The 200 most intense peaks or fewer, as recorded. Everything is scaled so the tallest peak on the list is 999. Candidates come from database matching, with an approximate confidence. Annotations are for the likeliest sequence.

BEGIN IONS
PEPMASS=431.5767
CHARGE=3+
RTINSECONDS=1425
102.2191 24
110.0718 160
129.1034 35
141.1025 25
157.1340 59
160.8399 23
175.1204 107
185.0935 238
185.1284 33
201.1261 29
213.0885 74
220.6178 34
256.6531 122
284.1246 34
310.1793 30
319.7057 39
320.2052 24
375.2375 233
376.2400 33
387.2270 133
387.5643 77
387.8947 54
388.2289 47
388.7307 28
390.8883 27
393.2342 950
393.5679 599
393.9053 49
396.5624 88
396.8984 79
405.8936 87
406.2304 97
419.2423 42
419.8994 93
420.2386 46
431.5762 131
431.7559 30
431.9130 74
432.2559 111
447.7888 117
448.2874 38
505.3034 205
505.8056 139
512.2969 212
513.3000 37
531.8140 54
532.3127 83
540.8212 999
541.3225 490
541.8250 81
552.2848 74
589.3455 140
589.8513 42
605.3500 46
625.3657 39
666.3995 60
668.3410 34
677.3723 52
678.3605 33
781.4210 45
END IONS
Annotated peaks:
* 110.0718 = imm H
* 175.1204 = y1
* 185.0935 = a2
* 201.1261 = internal SL
* 213.0885 = b2
* 256.6531 = y4++
* 284.1246 = b3
* 375.2375 = y3
* 376.2400 = y3 iso1
* 393.2342 = y10+++
* 393.5679 = y10+++ iso1
* 393.9053 = y10+++ iso2
* 431.5762 = precursor+++
* 431.9130 = precursor+++ iso1
* 447.7888 = y7++
* 448.2874 = y7++ iso1
* 505.3034 = y8++
* 505.8056 = y8++ iso1
* 512.2969 = y4
* 513.3000 = y4 iso1
* 531.8140 = y9-H2O++
* 532.3127 = y9-NH3++
* 540.8212 = y9++
* 541.3225 = y9++ iso1
* 541.8250 = y9++ iso2
* 589.3455 = y10++
* 589.8513 = y10++ iso1
* 666.3995 = internal PADRLL
* 668.3410 = b6
* 781.4210 = b7
Potential peptides:
1) DPADRLLHSLR 99%
Modified residues: none
Chemical formula: C55H93N19O17
Monoisotopic mass: 1291.6997 Da
Mass error: +6.6 ppm
Share of listed intensity explained: 78%
Backbone bonds with an ion: 8 of 10
Protein: Methyl-accepting chemotaxis protein (C3Y92_00935, A0A4P6HT95)
Observed mass: 1291.708 Da
Order taken from the database: R5-L6, S9-L10

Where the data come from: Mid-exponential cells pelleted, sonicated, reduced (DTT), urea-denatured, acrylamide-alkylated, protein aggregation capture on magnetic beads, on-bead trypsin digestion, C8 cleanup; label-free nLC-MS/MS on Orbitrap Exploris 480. Protease: trypsin. The instrument was Orbitrap Exploris 480, and the fragmentation method was HCD.